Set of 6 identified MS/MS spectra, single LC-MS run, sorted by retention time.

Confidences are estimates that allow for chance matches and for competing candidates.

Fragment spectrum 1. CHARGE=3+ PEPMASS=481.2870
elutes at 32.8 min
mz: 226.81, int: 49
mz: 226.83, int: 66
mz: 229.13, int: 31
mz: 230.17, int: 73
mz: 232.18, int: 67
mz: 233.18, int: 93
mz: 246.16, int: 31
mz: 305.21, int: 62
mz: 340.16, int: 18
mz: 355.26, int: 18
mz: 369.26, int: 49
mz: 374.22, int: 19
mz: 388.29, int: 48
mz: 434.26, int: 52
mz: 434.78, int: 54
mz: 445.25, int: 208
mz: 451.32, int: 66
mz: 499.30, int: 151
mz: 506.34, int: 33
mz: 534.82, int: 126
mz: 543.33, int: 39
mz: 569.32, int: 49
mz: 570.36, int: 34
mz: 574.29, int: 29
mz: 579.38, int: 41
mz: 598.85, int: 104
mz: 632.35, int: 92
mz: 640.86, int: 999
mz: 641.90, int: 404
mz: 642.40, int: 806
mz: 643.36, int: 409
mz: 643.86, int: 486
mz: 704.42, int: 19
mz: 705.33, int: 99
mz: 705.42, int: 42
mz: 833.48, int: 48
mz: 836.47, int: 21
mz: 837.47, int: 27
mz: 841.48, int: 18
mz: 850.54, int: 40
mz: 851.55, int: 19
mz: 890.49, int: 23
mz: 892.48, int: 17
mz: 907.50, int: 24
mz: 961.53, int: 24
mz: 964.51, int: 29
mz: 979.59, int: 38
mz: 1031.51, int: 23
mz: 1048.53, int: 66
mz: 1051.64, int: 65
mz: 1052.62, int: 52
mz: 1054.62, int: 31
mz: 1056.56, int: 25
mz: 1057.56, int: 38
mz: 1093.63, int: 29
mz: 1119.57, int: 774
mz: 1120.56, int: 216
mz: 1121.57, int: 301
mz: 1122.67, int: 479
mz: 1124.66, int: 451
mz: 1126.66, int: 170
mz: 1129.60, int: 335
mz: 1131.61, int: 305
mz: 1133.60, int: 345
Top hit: [TMTpro]-K[TMTpro]MEAQAR
How sure: 0.90
Precursor mass error: +1.6 ppm; Bonds covered: 5 of 6
Peak annotations:
m/z 246.16: y2 +AR
m/z 374.22: y3 +Q
m/z 445.25: y4 +A
m/z 574.29: y5 +E
m/z 705.33: y6 +M
m/z 369.26: b1++ +[TMTpro]-K[TMTpro]
m/z 434.78: b2++ +M
m/z 499.30: b3++ +E
m/z 534.82: b4++ +A
m/z 598.85: b5++ +Q
m/z 229.13: y2-NH3
m/z 850.54: b2-H2O
m/z 979.59: b3-H2O
m/z 305.21: tag ion

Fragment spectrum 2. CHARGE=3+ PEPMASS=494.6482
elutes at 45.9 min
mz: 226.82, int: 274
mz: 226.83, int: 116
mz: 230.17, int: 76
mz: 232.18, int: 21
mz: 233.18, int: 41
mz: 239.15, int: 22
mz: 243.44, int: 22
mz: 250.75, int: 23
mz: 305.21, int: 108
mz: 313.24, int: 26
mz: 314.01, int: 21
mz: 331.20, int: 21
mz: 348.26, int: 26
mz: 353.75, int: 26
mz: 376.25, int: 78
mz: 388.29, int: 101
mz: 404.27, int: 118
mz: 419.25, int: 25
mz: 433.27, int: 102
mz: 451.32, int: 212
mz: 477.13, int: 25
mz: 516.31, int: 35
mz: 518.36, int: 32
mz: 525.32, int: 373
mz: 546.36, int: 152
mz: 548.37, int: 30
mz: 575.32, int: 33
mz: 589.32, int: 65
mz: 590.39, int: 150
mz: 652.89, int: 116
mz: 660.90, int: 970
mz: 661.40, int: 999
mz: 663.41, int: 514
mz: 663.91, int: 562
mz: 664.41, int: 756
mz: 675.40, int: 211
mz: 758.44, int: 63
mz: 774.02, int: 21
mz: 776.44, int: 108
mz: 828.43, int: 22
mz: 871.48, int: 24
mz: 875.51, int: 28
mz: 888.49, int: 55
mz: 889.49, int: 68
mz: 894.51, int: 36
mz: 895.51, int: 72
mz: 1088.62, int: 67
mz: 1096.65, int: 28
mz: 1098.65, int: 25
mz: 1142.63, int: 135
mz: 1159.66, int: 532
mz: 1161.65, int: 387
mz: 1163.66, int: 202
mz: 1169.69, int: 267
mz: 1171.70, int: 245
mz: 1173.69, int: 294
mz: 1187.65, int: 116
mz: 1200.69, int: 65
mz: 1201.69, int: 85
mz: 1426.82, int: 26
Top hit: [TMTpro]-AGLETVRK[TMTpro]
How sure: 0.90
Precursor mass error: +0.3 ppm; Bonds covered: 7 of 7
Peak annotations:
m/z 451.32: y1 +K[TMTpro]
m/z 353.75: y3++ +VR
m/z 404.27: y4++ +T
m/z 376.25: b1 +[TMTpro]-A
m/z 433.27: b2 +G
m/z 546.36: b3 +L
m/z 675.40: b4 +E
m/z 776.44: b5 +T
m/z 875.51: b6 +V
m/z 516.31: b7++ +R
m/z 590.39: y2-NH3
m/z 758.44: b5-H2O
m/z 348.26: a1
m/z 518.36: a3
m/z 305.21: tag ion

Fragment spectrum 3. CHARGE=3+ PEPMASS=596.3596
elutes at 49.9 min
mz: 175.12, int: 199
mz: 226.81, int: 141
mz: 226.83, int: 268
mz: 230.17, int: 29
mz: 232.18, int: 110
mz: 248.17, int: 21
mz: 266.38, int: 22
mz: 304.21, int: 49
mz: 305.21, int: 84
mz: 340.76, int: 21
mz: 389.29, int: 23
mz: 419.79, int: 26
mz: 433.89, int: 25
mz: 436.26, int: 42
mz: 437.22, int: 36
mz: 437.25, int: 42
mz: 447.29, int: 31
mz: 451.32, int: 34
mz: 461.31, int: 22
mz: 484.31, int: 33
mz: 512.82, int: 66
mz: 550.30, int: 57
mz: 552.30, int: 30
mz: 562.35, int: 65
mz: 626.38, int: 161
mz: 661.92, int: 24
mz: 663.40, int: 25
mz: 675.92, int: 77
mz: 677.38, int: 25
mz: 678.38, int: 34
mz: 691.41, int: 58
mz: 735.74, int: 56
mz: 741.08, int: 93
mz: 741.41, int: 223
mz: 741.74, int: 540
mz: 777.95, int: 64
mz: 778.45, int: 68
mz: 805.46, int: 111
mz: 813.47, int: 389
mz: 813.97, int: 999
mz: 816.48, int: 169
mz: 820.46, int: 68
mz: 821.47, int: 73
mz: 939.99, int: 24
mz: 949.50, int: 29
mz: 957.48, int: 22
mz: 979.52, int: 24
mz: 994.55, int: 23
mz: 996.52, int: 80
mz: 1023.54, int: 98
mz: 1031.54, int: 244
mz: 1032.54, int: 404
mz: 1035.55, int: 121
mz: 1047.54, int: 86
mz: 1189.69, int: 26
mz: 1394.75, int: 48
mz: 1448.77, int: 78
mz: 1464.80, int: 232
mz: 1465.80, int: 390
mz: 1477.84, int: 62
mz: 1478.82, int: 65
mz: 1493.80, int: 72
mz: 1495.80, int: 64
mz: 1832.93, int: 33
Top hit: [TMTpro]-TK[TMTpro]EGVQVYVR
How sure: 0.90
Precursor mass error: -1.6 ppm; Bonds covered: 8 of 9
Peak annotations:
m/z 175.12: y1 +R
m/z 437.25: y3 +YV
m/z 820.46: y7
m/z 949.50: y8 +E
m/z 691.41: y9++ +K[TMTpro]
m/z 419.79: b2++ +[TMTpro]-TK[TMTpro]
m/z 484.31: b3++ +E
m/z 512.82: b4++ +G
m/z 562.35: b5++ +V
m/z 626.38: b6++ +Q
m/z 675.92: b7++ +V
m/z 305.21: tag ion

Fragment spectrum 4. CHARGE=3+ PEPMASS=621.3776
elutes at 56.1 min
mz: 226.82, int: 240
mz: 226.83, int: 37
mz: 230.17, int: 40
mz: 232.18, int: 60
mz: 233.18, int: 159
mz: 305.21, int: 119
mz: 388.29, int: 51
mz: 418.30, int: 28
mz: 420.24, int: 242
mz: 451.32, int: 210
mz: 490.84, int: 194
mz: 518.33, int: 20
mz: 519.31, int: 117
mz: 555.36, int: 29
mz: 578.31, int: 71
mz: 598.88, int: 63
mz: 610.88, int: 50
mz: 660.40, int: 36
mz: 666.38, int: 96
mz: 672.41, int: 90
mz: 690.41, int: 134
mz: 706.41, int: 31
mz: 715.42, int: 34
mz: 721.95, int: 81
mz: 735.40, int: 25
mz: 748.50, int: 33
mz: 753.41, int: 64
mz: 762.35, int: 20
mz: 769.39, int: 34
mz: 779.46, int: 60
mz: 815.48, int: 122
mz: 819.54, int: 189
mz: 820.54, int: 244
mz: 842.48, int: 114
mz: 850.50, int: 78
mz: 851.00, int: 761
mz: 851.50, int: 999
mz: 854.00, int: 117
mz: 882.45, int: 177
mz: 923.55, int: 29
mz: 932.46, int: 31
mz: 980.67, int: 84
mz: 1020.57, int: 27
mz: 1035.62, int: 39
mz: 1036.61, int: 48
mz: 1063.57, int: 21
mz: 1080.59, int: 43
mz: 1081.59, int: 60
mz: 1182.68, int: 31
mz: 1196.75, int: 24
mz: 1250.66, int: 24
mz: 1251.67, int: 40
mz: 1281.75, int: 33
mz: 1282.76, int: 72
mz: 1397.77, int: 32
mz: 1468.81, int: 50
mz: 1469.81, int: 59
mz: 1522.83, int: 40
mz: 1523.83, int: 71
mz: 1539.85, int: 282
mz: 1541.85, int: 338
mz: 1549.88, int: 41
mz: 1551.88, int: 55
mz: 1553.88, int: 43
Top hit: [TMTpro]-DVFSEPK[TMTpro]K[TMTpro]
How sure: 0.99
Precursor mass error: -1.1 ppm; Bonds covered: 6 of 7
Peak annotations:
m/z 451.32: y1 +K[TMTpro]
m/z 980.67: y3 +PK[TMTpro]
m/z 490.84: y3++
m/z 555.36: y4++ +E
m/z 1196.75: y5 +S
m/z 598.88: y5++
m/z 672.41: y6++ +F
m/z 721.95: y7++ +V
m/z 420.24: b1 +[TMTpro]-D
m/z 519.31: b2 +V
m/z 666.38: b3 +F
m/z 753.41: b4 +S
m/z 882.45: b5 +E
m/z 706.41: b7++ +PK[TMTpro]
m/z 735.40: b4-H2O
m/z 305.21: tag ion

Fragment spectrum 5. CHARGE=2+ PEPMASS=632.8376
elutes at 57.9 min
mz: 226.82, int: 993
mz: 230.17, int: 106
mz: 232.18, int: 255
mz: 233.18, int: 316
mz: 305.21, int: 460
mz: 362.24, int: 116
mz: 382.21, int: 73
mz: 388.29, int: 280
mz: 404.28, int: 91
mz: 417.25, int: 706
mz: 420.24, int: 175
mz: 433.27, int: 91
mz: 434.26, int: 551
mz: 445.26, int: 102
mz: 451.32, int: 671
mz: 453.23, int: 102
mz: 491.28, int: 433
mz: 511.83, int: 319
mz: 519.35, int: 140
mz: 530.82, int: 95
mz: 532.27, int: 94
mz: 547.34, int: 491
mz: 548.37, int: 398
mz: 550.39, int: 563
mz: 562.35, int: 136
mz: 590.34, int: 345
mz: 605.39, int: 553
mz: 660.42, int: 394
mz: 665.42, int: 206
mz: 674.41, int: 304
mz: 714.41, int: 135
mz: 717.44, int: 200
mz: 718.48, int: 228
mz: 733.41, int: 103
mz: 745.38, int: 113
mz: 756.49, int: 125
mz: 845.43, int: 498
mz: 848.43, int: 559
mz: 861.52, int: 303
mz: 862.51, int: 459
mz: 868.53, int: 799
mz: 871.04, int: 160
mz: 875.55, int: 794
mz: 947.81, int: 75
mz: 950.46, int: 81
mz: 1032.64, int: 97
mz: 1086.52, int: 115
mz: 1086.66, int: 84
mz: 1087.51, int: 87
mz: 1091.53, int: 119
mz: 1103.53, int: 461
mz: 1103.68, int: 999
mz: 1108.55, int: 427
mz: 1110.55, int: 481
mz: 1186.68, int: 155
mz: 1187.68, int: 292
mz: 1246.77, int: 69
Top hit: [TMTpro]-DALEDLER
How sure: 0.90
Precursor mass error: -2.0 ppm; Bonds covered: 4 of 7
Peak annotations:
m/z 417.25: y3 +LER
m/z 532.27: y4 +D
m/z 845.43: y7 +ALE
m/z 420.24: b1 +[TMTpro]-D
m/z 491.28: b2 +A
m/z 733.41: b4 +LE
m/z 848.43: b5 +D
m/z 305.21: tag ion

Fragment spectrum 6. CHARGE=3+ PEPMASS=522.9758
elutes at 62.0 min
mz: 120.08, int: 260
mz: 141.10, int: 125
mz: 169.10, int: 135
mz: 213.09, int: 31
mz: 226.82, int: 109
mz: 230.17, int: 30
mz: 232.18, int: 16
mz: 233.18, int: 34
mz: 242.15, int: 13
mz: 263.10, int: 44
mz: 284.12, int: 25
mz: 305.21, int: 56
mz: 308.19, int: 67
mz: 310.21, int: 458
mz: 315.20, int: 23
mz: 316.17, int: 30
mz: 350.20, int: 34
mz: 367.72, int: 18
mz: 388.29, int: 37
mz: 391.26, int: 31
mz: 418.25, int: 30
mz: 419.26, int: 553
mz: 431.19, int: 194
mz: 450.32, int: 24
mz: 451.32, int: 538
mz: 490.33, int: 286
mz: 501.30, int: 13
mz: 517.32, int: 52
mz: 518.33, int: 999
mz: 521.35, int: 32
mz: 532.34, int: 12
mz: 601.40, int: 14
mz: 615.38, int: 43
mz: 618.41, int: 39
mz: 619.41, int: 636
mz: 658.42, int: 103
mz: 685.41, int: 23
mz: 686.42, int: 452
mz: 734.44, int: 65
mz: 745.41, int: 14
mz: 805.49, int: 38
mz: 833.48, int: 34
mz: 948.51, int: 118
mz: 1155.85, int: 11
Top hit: [TMTpro]-NVPAFDPAK[TMTpro]
How sure: 0.99
Precursor mass error: -0.4 ppm; Bonds covered: 7 of 8
Peak annotations:
m/z 451.32: y1 +K[TMTpro]
m/z 619.41: y3 +PA
m/z 310.21: y3++
m/z 734.44: y4 +D
m/z 367.72: y4++
m/z 419.26: b1 +[TMTpro]-N
m/z 518.33: b2 +V
m/z 615.38: b3 +P
m/z 686.42: b4 +A
m/z 833.48: b5 +F
m/z 948.51: b6 +D
m/z 601.40: y3-H2O
m/z 501.30: b2-NH3
m/z 391.26: a1
m/z 490.33: a2
m/z 658.42: a4
m/z 805.49: a5
m/z 141.10: internal PA-CO
m/z 169.10: internal PA
m/z 213.09: internal DP
m/z 263.10: internal FD
m/z 284.12: internal DPA
m/z 316.17: internal PAF
m/z 431.19: internal PAFD
m/z 120.08: imm F
m/z 305.21: tag ion

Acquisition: The sample derives from Bdellovibrio bacteriovorus HD100. Protease used: trypsin. The measurements were made on Orbitrap Fusion Lumos.